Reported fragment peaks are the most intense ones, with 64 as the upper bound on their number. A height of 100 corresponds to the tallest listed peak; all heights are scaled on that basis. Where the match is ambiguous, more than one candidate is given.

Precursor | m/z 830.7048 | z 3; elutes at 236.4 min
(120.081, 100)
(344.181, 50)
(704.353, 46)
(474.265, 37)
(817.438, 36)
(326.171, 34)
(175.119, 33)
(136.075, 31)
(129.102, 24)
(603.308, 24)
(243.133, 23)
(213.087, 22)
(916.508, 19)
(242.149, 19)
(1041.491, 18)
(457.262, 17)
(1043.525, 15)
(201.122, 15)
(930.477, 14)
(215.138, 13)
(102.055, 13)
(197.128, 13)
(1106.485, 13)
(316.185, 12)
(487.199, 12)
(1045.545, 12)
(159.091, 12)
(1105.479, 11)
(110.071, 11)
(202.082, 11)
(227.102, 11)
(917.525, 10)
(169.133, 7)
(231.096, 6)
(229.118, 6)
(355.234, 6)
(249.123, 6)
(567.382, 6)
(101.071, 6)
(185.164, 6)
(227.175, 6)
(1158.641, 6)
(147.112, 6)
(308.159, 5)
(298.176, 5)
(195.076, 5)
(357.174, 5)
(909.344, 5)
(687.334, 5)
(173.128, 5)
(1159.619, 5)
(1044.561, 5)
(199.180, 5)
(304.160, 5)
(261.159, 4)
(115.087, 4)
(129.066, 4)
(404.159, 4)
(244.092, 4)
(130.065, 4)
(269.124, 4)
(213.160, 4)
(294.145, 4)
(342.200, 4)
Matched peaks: 120.08 (Imm-F) | 344.18 (int(LTE)) | 704.35 (y6) | 474.27 (y4) | 817.44 (y7) | 326.17 (int(LTE-H2O)) | 175.12 (y1) | 136.08 (Imm-Y) | 603.31 (y5) | 243.13 (int(LE)) | 213.09 (int(TE-H2O)) | 916.51 (y8) | 201.12 (int(EV-CO)) | 215.14 (int(LT)) | 102.06 (Imm-E) | 197.13 (int(LT-H2O)) | 1045.55 (y9) | 202.08 (b2) | 231.10 (int(TE)) | 229.12 (int(EV)) | 185.16 (int(VL-CO)) | 1158.64 (y10) | 687.33 (y6-NH3) | 304.16 (y2) | 261.16 (int(FL)) | 244.09 (int(EN)) | 213.16 (int(VL)) | 342.20 (int(LEV))
Shortlist:
#1 NSEGDENYM[Oxidation]EFLEVLTEGLER [99%]
Mods: oxidation on M9
Molecular formula: C105H160N26O42S
Monoisotopic mass: 2489.0904 Da
Measured neutral mass: 2489.093 Da

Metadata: The sample is from Homo sapiens. The sample: material: primary fibroblasts; treatment: untreated control; extract: cytoplasmic fraction; method: LC-MS/MS data-dependent, Q Exactive, label-free. enzyme=trypsin. Fragmentation technique: HCD.